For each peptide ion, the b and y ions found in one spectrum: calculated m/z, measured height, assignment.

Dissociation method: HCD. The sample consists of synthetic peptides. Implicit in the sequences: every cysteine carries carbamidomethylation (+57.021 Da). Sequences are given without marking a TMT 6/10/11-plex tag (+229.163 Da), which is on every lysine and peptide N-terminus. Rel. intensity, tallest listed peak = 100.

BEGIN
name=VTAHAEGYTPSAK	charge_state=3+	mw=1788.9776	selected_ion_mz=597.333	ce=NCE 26
picco 316.202 int. 28 <y4^2>
picco 319.695 int. 12 <b4^2>
picco 355.213 int. 12 <b5^2>
picco 366.726 int. 9 <y5^2>
picco 376.276 int. 6 <y1>
picco 419.735 int. 25 <b6^2>
picco 447.313 int. 6 <y2>
picco 448.245 int. 38 <b7^2>
picco 501.323 int. 4 <b3>
picco 529.777 int. 37 <b8^2>
picco 534.345 int. 9 <y3>
picco 580.301 int. 62 <b9^2>
picco 628.827 int. 2 <b10^2>
picco 631.398 int. 100 <y4>
picco 638.382 int. 7 <b4>
picco 672.343 int. 1 <b11^2>
picco 707.862 int. 1 <b12^2>
picco 709.419 int. 4 <b5>
picco 732.445 int. 20 <y5>
picco 838.462 int. 2 <b6>
picco 895.509 int. 5 <y6>
picco 952.530 int. 9 <y7>
picco 1058.547 int. 5 <b8>
picco 1081.573 int. 4 <y8>
picco 1159.594 int. 6 <b9>
END

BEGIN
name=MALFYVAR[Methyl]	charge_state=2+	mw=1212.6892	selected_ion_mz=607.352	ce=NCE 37
picco 189.135 int. 100 <y1>
picco 260.172 int. 8 <y2>
picco 359.240 int. 5 <y3>
picco 361.211 int. 40 <b1>
picco 432.248 int. 37 <b2>
picco 522.303 int. 9 <y4>
picco 545.332 int. 53 <b3>
picco 669.372 int. 15 <y5>
picco 692.400 int. 83 <b4>
picco 782.456 int. 14 <y6>
picco 853.493 int. 30 <y7>
picco 855.464 int. 64 <b5>
picco 954.532 int. 20 <b6>
picco 1025.569 int. 10 <b7>
END

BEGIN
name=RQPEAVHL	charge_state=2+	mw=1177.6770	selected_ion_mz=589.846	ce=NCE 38
picco 269.161 int. 100 <y2>
picco 368.229 int. 4 <y3>
picco 370.716 int. 24 <b4^2>
picco 386.271 int. 15 <b1>
picco 406.235 int. 47 <b5^2>
picco 439.266 int. 6 <y4>
picco 455.769 int. 37 <b6^2>
picco 514.330 int. 8 <b2>
picco 524.298 int. 50 <b7^2>
picco 665.362 int. 4 <y6>
picco 740.425 int. 25 <b4>
picco 811.462 int. 42 <b5>
picco 910.531 int. 71 <b6>
END

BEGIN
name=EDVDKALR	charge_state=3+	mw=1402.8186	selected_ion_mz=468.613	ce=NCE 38
picco 175.119 int. 82 <y1>
picco 288.203 int. 4 <y2>
picco 358.753 int. 100 <y4^2>
picco 359.213 int. 8 <b1>
picco 416.266 int. 5 <y5^2>
picco 465.800 int. 68 <y6^2>
picco 474.240 int. 60 <b2>
picco 523.300 int. 77 <b5^2>
picco 558.819 int. 77 <b6^2>
picco 573.308 int. 10 <b3>
picco 615.361 int. 46 <b7^2>
picco 688.335 int. 44 <b4>
picco 1045.593 int. 2 <b5>
END

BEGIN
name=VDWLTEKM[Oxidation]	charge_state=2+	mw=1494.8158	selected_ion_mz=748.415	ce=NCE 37
picco 166.053 int. 1 <y1>
picco 329.239 int. 26 <b1>
picco 444.266 int. 100 <b2>
picco 523.311 int. 5 <y2>
picco 630.345 int. 33 <b3>
picco 665.892 int. 25 <b7^2>
picco 743.429 int. 34 <b4>
picco 753.401 int. 6 <y4>
picco 844.477 int. 15 <b5>
picco 866.485 int. 3 <y5>
picco 973.519 int. 22 <b6>
picco 1052.565 int. 5 <y6>
picco 1167.592 int. 3 <y7>
END

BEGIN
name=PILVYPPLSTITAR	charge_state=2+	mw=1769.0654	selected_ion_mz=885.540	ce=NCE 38
picco 175.119 int. 26 <y1>
picco 246.156 int. 5 <y2>
picco 327.223 int. 5 <b1>
picco 347.204 int. 5 <y3>
picco 440.307 int. 80 <b2>
picco 460.288 int. 3 <y4>
picco 553.391 int. 100 <b3>
picco 561.336 int. 3 <y5>
picco 648.367 int. 4 <y6>
picco 652.460 int. 79 <b4>
picco 761.452 int. 1 <y7>
picco 815.523 int. 52 <b5>
picco 858.504 int. 8 <y8>
picco 955.557 int. 60 <y9>
picco 1118.620 int. 34 <y10>
picco 1122.712 int. 1 <b8>
picco 1217.689 int. 20 <y11>
picco 1330.773 int. 18 <y12>
picco 1443.857 int. 4 <y13>
END

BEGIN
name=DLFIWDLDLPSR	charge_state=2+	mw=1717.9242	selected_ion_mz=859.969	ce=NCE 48
picco 175.119 int. 33 <y1>
picco 262.151 int. 4 <y2>
picco 345.197 int. 100 <b1>
picco 359.204 int. 25 <y3>
picco 458.281 int. 56 <b2>
picco 472.288 int. 86 <y4>
picco 587.315 int. 3 <y5>
picco 605.350 int. 59 <b3>
picco 700.399 int. 11 <y6>
picco 718.434 int. 17 <b4>
picco 815.426 int. 2 <y7>
picco 904.513 int. 1 <b5>
picco 1001.505 int. 2 <y8>
picco 1019.540 int. 8 <b6>
picco 1114.589 int. 1 <y9>
picco 1247.651 int. 2 <b8>
END

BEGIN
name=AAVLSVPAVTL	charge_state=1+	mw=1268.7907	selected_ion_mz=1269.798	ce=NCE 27
picco 301.207 int. 2 <b1>
picco 372.244 int. 3 <b2>
picco 471.313 int. 12 <b3>
picco 500.308 int. 9 <y5>
picco 584.397 int. 19 <b4>
picco 599.376 int. 2 <y6>
picco 671.429 int. 34 <b5>
picco 770.497 int. 100 <b6>
picco 867.550 int. 1 <b7>
picco 938.587 int. 8 <b8>
picco 1037.656 int. 20 <b9>
picco 1138.703 int. 7 <b10>
END

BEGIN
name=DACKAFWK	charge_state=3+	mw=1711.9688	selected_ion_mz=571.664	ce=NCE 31
picco 345.197 int. 42 <b1>
picco 376.276 int. 47 <y1>
picco 416.234 int. 11 <b2>
picco 467.265 int. 36 <b4^2>
picco 502.784 int. 49 <b5^2>
picco 562.355 int. 61 <y2>
picco 569.363 int. 11 <y5^2>
picco 576.318 int. 78 <b6^2>
picco 649.378 int. 27 <y6^2>
picco 669.357 int. 30 <b7^2>
picco 684.897 int. 100 <y7^2>
picco 709.423 int. 44 <y3>
picco 1151.628 int. 7 <b6>
END

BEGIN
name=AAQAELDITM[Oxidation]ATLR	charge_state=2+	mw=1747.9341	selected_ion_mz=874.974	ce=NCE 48
picco 175.119 int. 88 <y1>
picco 288.203 int. 29 <y2>
picco 301.207 int. 100 <b1>
picco 372.244 int. 68 <b2>
picco 460.288 int. 17 <y4>
picco 500.303 int. 78 <b3>
picco 571.340 int. 45 <b4>
picco 700.383 int. 51 <b5>
picco 813.467 int. 9 <b6>
picco 928.494 int. 39 <b7>
picco 1041.578 int. 2 <b8>
END